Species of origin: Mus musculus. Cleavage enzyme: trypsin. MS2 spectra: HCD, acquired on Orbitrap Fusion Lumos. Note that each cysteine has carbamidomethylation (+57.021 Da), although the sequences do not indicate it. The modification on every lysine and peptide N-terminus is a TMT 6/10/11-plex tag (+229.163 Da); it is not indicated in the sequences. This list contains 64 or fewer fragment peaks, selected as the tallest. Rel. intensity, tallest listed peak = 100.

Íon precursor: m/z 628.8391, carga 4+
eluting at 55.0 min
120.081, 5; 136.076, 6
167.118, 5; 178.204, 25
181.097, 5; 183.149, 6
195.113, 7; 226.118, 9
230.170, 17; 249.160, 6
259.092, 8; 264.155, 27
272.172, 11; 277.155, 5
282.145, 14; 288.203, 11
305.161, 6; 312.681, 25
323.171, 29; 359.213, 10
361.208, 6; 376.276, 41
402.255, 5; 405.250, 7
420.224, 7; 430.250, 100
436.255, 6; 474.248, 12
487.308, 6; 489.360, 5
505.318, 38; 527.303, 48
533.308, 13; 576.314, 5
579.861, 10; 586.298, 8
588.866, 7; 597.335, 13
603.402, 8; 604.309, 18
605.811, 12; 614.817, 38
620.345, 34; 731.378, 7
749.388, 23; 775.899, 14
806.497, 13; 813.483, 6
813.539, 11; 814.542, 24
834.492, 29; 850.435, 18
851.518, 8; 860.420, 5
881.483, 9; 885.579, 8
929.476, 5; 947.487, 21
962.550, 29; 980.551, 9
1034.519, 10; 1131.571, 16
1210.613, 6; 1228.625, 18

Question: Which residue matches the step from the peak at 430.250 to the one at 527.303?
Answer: Gap: 97.053 | Match: proline (P) | Residue mass: 97.053

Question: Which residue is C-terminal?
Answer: Lysine, K.

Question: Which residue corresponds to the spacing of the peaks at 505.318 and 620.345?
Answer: Observed 115.027, residue mass 115.027, matched to aspartate (D).

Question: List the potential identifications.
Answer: EAPPPLQPPQPPSPTEDEK (prob. 99%)

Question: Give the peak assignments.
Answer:
430.250	b2
527.303	b3
376.276	y1
505.318	y2
614.817	y9++
620.345	y3
834.492	b6
962.550	b7
323.171	int(QPP)
749.388	y4
947.487	y6
1228.625	y9
604.309	int(PPQPPS)
850.435	y5
230.170	cleaved tag
1131.571	y8
282.145	int(PPS)
775.899	y12++
806.497	a6
533.308	int(PPPLQ)
605.811	y9-H2O++
474.248	y6++
359.213	b1
1034.519	y7
226.118	int(QP)
405.250	int(PPPL)
195.113	int(PP)
420.224	int(PPQP)
731.378	y4-H2O
436.255	int(PPLQ)
487.308	y2-H2O
1210.613	y9-H2O
929.476	y6-H2O
167.118	int(PP-CO)
402.255	a2

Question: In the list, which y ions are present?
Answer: y1, y2, y3, y4, y5, y6, y7, y8, y9 and y12.

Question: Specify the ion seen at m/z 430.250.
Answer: The peak at m/z 430.250 comes from b2, that is, the first 2 residues (EA), charge 1+.

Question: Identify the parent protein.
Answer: Glucosidase 2 subunit beta (Prkcsh, O08795), residues 330 to 348.